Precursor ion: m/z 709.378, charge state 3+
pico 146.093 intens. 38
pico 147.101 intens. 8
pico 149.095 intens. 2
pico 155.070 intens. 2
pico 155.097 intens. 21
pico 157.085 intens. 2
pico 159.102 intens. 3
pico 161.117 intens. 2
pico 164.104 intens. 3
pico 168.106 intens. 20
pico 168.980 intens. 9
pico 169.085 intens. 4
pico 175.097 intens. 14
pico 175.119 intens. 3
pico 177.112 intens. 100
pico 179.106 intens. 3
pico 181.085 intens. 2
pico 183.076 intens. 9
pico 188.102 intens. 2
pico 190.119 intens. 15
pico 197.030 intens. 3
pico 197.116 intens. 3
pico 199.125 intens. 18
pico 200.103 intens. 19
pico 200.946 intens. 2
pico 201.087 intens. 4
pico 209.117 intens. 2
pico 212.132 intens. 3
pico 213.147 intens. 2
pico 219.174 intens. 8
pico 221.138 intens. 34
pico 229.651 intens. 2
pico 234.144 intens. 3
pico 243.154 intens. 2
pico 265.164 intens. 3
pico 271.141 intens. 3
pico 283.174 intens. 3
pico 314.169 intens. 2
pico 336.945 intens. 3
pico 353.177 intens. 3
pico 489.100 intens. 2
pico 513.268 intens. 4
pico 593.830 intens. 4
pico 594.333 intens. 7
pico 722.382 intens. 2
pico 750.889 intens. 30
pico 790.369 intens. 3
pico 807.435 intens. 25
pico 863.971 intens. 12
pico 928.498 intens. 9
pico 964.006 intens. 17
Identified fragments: y1 +R (175.119), y10++ (593.830), y13++ +AAD (722.382), y14++ +G (750.889), y15++ +L (807.435), y16++ +L (863.971), y17++ +E (928.498), b2 +AQ (200.103), b3 +A (271.141), b5 +EL (513.268), b2-NH3 (183.076), int(AEL) (314.169)
Putative peptide: AQAELLGAADEATRAEIQIR
Certainty: probable, 90%
Molecular formula: C89H152N28O32
Bonds covered: 8 of 19
Species: Macaca mulatta

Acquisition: Species listed for the study: Macaca mulatta and Rattus norvegicus. Sample conditions: material: dorsolateral prefrontal cortex; time: 25.3 years of age; age group: aged; extract: heat-stable fraction, total lysate (unenriched). Protein digestion was performed with trypsin. The mass spectrometer used for acquisition was Q Exactive.